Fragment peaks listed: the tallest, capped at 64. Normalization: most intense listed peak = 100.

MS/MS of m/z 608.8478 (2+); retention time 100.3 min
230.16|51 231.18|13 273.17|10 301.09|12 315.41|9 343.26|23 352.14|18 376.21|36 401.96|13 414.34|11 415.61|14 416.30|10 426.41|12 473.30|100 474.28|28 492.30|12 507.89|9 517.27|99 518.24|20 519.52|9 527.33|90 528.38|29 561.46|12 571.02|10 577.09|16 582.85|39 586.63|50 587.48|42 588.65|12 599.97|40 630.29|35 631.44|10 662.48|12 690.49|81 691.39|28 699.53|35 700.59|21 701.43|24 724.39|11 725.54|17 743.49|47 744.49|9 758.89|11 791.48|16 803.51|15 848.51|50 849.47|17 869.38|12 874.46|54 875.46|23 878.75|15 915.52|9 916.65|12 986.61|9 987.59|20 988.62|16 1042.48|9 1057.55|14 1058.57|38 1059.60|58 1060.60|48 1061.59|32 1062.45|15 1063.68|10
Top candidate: [TMT6plex]-LAFETGPPR
P(correct): 0.99
Chemical formula: C53[13C]4H90N13[15N]O15
Monoisotopic mass: 1215.6815 Da
Cleavages seen: 7 of 8
Protein match: Neurogenic locus notch homolog protein 1 (NOTCH1, P46531)
Taxon: Homo sapiens
Measured neutral mass: 1215.681 Da
Peak assignments: 527.33 [y5], 690.49 [b4], 874.46 [y8], 848.51 [b6], 599.97 [parent-18^2+], 528.38 [y5 isotope], 691.39 [b4 isotope], 875.46 [y8 isotope], 343.26 [b1], 849.47 [b6 isotope], 791.48 [b5], 803.51 [y7], 561.46 [b3], 662.48 [a4], 426.41 [y4], 414.34 [b2], 1042.48 [b8]

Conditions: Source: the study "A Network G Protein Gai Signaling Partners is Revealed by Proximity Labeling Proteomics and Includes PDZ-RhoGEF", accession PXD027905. Source species: Homo sapiens. Protease: trypsin. Run on Orbitrap Fusion, fragmented with CID. Expect fragment mass errors of up to 0.5 m/z.